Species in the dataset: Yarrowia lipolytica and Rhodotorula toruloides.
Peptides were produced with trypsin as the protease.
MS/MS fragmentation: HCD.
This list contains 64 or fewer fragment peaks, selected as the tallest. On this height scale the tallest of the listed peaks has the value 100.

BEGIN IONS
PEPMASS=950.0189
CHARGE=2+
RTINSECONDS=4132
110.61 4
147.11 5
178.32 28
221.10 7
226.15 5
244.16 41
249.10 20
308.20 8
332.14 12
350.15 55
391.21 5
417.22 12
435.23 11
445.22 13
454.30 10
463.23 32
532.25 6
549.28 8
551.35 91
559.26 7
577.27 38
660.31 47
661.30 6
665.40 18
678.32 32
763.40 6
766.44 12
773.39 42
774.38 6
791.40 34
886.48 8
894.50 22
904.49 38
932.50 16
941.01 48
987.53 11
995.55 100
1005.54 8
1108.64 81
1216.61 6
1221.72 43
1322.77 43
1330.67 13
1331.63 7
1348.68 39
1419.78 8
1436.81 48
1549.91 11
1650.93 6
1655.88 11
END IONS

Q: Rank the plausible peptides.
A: (pyro)-QHTLNTLITQTNPPLPK - 0.99

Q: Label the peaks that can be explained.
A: 147.11: y1; 244.16: y2; 454.30: y4; 551.35: y5; 665.40: y6; 766.44: y7; 894.50: y8; 995.55: y9; 1108.64: y10; 1221.72: y11; 1322.77: y12; 1436.81: y13; 1549.91: y14; 249.10: b2; 350.15: b3; 463.23: b4; 577.27: b5; 678.32: b6; 791.40: b7; 904.49: b8; 1005.54: b9; 1348.68: b12; 1655.88: b15; 226.15: y2-H2O; 1419.78: y13-NH3; 332.14: b3-H2O; 445.22: b4-H2O; 559.26: b5-H2O; 660.31: b6-H2O; 661.30: b6-NH3; 773.39: b7-H2O; 774.38: b7-NH3; 886.48: b8-H2O; 987.53: b9-H2O; 1330.67: b12-H2O; 221.10: a2; 435.23: a4; 763.40: a7; 941.01: p-H2O^2; 308.20: int PPL

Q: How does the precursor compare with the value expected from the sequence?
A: The m/z calculates to 950.0204, so the error is -1.5 ppm.

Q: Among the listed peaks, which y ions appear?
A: y1, y2, y4, y5, y6, y7, y8, y9, y10, y11, y12, y13 and y14.